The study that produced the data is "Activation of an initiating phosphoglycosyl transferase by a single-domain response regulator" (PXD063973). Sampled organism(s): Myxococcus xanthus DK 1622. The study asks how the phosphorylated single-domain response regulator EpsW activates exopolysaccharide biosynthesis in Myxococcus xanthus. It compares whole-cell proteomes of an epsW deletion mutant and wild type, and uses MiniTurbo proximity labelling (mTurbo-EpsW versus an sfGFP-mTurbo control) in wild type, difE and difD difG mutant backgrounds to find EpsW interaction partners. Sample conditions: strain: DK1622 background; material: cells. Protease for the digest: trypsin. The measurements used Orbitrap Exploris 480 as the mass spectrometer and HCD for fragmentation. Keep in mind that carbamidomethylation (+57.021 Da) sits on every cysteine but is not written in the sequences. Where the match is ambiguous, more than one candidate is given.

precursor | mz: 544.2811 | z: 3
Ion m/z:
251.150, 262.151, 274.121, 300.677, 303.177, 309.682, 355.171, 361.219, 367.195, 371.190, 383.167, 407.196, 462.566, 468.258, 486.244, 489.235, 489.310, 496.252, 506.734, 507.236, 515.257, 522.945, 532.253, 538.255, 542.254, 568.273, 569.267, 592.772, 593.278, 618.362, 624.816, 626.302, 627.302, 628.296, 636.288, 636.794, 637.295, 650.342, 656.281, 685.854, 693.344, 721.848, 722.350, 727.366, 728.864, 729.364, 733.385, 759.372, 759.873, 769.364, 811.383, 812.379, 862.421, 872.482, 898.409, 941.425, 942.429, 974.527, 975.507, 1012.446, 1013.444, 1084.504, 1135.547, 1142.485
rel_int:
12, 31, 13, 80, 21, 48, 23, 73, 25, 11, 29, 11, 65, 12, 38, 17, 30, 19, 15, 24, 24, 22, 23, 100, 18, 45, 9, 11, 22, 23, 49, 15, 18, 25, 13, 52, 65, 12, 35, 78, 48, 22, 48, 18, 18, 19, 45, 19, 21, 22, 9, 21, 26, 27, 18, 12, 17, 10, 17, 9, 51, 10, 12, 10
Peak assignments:
650.342	y11 2+
685.854	y12 2+ +A
759.372	y13 2+ +M(ox)
693.344	b12 2+
728.864	b13 2+ +A
542.254	y5-NH3
522.945	parent-CH4SO 3+
729.364	b13 2+ 13C
759.873	y13 2+ 13C
Best match: IM(ox)AENVELRPSEAR
Match confidence: highly likely
Modifications: oxidation on M2; Formula: C67H115N21O24S; Theoretical neutral mass: 1629.8145 Da; Cleavages seen: 5 of 13; From protein: Uncharacterized protein (MXAN_4211, Q1D4N7); Protein positions: 339-352